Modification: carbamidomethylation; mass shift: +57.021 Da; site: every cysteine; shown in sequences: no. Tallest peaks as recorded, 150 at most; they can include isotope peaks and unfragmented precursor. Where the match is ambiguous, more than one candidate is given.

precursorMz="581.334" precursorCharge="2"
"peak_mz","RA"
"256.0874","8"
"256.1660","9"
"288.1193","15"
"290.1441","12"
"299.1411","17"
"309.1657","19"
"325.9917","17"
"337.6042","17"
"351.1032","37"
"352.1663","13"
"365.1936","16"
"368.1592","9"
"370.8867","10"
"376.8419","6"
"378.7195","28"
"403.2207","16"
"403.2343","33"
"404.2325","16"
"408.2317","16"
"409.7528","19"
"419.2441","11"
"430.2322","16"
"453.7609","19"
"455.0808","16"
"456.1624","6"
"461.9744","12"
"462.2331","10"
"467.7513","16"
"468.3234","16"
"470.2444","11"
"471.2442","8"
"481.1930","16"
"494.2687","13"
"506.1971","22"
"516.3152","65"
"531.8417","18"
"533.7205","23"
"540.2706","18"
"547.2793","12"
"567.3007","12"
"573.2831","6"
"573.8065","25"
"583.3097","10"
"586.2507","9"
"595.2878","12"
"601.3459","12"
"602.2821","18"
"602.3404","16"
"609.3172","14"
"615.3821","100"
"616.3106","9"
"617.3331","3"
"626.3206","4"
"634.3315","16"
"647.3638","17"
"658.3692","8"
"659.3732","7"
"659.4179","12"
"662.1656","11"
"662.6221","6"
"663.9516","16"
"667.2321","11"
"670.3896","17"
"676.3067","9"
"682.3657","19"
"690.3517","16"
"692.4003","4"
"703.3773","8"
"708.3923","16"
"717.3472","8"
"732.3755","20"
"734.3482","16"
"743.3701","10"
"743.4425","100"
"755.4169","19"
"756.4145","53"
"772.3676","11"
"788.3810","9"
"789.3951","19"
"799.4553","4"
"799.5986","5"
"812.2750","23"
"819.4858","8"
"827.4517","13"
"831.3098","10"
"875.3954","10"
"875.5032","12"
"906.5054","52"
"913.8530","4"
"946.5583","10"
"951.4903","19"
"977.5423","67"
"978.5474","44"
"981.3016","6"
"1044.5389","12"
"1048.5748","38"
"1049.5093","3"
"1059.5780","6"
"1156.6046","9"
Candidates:
* IAAYQVLLDR (prob. 0.99)
Formula: C53H88N14O15 | Bond coverage: 8 of 9 | Protein match: L,D-TPase catalytic domain-containing protein (BruAb1_1841, Q57B29) | Neutral mass: 1160.653 Da | Stretches of unproven order: D9-R10
Matched peaks: 256.1660 [b3] | 290.1441 [y2] | 403.2343 [y3] | 453.7609 [y7^2+] | 462.2331 [internal AYQV] | 516.3152 [y4] | 615.3821 [y5] | 743.4425 [y6] | 906.5054 [y7] | 977.5423 [y8] | 978.5474 [y8 isotope] | 1048.5748 [y9]

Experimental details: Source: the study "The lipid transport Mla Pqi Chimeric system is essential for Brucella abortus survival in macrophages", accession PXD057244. Sample origin: Brucella abortus. Sample conditions: material: cell lysate; extract: Strep-tag affinity pull-down of MpcA (MagStrep XT beads). Digestion protease: trypsin. Source instrument: timsTOF Pro.